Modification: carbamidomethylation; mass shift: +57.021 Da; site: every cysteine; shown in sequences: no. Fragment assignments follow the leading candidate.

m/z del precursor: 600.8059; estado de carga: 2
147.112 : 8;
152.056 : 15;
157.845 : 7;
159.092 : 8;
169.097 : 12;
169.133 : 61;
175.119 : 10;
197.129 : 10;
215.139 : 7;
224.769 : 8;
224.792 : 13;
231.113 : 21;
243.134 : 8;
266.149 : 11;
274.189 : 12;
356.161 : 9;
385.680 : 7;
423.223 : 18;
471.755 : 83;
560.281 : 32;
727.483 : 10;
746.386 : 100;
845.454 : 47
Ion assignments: y1 147.112, y3 423.223, y4 560.281, y6 746.386, y7 845.454, y8(2+) 471.755, b3 356.161, a2 231.113, internal PV-CO 169.133, internal PV 197.129
Candidate peptides: {"(pyro)-QFPVSVHFEK": "99%"}
Matched intensity: 75% | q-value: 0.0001 | Organism: Caenorhabditis elegans | Measured neutral mass: 1199.597 Da | Order not fixed by the main ion series: Q1-F2, S5-V6, F8-E9

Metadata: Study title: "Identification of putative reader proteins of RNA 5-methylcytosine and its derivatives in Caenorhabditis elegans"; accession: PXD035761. Source organism: Caenorhabditis elegans. Sample conditions: material: whole worm lysate, RNA bait pulldown; time: gravid adult; medium: NGM plates with E. coli HB101. The proteins were cleaved with trypsin. The mass spectrometer used for acquisition was Q Exactive. Multiply charged fragments may be listed at their singly charged m/z, since the data were charge-deconvoluted.